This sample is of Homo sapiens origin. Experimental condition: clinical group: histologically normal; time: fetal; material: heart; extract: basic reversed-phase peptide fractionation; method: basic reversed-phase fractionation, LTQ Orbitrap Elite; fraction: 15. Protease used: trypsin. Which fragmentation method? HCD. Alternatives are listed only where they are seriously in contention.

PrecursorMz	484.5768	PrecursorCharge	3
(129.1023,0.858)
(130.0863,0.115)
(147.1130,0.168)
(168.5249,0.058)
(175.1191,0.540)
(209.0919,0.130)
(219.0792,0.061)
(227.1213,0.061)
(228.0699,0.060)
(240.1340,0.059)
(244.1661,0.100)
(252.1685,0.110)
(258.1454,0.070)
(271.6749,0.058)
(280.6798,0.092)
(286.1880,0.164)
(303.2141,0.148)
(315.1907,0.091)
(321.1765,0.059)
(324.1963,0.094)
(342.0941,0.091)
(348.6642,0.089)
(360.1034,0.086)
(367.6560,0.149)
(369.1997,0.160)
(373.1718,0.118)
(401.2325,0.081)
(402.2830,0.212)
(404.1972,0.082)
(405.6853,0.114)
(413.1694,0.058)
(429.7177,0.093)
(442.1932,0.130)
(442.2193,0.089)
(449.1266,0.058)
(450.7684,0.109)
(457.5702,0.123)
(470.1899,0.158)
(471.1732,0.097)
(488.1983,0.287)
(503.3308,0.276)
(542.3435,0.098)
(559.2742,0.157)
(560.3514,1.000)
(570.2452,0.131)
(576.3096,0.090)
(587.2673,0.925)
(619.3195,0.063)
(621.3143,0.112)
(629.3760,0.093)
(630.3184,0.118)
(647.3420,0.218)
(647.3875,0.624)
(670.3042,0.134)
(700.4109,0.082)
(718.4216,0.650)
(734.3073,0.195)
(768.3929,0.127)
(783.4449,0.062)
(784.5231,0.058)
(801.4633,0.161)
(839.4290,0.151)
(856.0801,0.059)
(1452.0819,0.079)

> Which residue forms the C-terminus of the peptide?
It is arginine (R).

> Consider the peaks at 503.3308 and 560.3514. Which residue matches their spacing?
The spacing comes out at 57.0206. That corresponds to glycine (G), residue mass 57.0215.

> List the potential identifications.
KEDDVM[Oxidation]ASGTVKR (confidence 0.99)

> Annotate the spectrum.
y1 = 175.1191; y2 = 303.2141; y3 = 402.2830; y4 = 503.3308; y4^2 = 252.1685; y5 = 560.3514; y5^2 = 280.6798; y6 = 647.3875; y6^2 = 324.1963; y7 = 718.4216; b2 = 258.1454; b3 = 373.1718; b4 = 488.1983; b5 = 587.2673; b6 = 734.3073; b6^2 = 367.6560; y2-NH3 = 286.1880; y5-H2O = 542.3435; y5-H2O^2 = 271.6749; y6-H2O = 629.3760; y6-H2O^2 = 315.1907; y7-H2O = 700.4109; y8-CH4SO = 801.4633; b2-H2O = 240.1340; b4-H2O = 470.1899; b4-NH3 = 471.1732; b5-NH3 = 570.2452; b6-CH4SO = 670.3042; a5 = 559.2742; int(M[Oxidation]A) = 219.0792; int(EDD-H2O) = 342.0941; int(EDD) = 360.1034

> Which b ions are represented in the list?
b2, b3, b4, b5 and b6.

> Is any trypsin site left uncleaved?
After K1 and K12; 2 in total.